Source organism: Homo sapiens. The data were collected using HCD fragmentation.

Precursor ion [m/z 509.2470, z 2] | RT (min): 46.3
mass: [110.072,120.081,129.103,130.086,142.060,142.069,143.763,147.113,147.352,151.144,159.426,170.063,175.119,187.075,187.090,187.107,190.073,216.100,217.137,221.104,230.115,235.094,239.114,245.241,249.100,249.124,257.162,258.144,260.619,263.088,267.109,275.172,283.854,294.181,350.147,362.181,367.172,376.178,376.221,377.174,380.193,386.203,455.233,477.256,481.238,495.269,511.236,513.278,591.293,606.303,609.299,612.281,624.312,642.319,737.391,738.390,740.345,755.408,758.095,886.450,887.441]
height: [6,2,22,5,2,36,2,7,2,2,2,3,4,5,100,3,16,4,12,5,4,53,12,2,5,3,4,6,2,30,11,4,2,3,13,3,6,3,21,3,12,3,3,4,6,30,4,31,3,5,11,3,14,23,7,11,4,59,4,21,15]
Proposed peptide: MMLEHTQK (confidence 99%)
Molecular formula: C42H72N12O13S2
Mass error: +1.1 ppm
Cleavages seen: 7 of 7
Protein: Guanylate-binding protein 6 (GBP6, Q6ZN66)
Taxon: Homo sapiens
Order not fixed by the main ion series: none
Ion assignments:
| m/z | ion |
|---|---|
| 147.11 | y1 |
| 275.17 | y2 |
| 376.22 | y3 |
| 513.28 | y4 |
| 642.32 | y5 |
| 755.41 | y6 |
| 886.45 | y7 |
| 263.09 | b2 |
| 376.18 | b3 |
| 129.10 | y1-H2O |
| 130.09 | y1-NH3 |
| 257.16 | y2-H2O |
| 258.14 | y2-NH3 |
| 495.27 | y4-H2O |
| 624.31 | y5-H2O |
| 737.39 | y6-H2O |
| 738.39 | y6-NH3 |
| 235.09 | a2 |
| 221.10 | internal HT-H2O |
| 230.12 | internal TQ |
| 239.11 | internal HT |
| 249.10 | internal EH-H2O |
| 267.11 | internal EH |
| 362.18 | internal LEH-H2O |
| 367.17 | internal HTQ |
| 380.19 | internal LEH |
| 481.24 | internal LEHT |
| 511.24 | internal MLEH |
| 110.07 | imm. H |